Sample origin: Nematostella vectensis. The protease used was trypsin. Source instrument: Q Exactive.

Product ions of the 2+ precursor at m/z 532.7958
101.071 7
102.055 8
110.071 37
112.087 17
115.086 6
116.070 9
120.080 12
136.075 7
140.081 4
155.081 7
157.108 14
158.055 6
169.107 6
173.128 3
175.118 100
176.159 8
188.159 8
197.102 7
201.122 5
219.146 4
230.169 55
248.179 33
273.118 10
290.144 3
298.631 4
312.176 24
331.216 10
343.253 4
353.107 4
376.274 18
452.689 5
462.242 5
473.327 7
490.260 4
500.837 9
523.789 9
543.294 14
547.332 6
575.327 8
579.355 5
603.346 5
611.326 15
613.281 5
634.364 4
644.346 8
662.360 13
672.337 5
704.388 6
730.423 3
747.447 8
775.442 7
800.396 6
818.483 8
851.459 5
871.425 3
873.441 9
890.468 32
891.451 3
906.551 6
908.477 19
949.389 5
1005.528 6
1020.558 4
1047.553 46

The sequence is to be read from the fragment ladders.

Precursor at m/z 532.7958 and 2+, hence neutral mass 1063.577 Da.

y ladder, starting at 19.018 for water plus a proton, read from the C-terminus:
y1 175.118: +156.100 = R
y2 290.144: +115.026 = D
y4 490.260: +200.116 = a mass that would fit L/I + S, or T + V
y5 603.346: +113.086 = L/I
y6 704.388: +101.042 = T
y7 851.459: +147.071 = F
y8 908.477: +57.018 = G
MH+ minus the last y ion: 156.11 = R

b series, N-terminal residue first, counted from a proton (1.007):
b? 462.242: +461.235 = unidentified residues
b? 575.327: +113.085 = L/I
b? 662.360: +87.033 = S
b? 775.442: +113.082 = L/I
b? 890.468: +115.026 = D
What is left from the last b ion to MH+ less water: 156.11 = R

Sequence matched: RGFTLSLDR (theoretical mass 1063.577 Da). These steps cannot tell L from I.

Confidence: 0.99
Identified fragments: {"immonium R-NH3": 112.087, "immonium F": 120.080, "y1-H2O": 157.108, "y1": 175.118, "b2-NH3": 197.102, "y2-NH3": 273.118, "y2": 290.144, "b4": 462.242, "y4": 490.260, "p-H2O++": 523.789, "a5": 547.332, "b5": 575.327, "y5": 603.346, "a6": 634.364, "b6-H2O": 644.346, "b6": 662.360, "y6": 704.388, "a7": 747.447, "b7": 775.442, "y7": 851.459, "b8-NH3": 873.441, "b8": 890.468, "y8-NH3": 891.451, "y8": 908.477}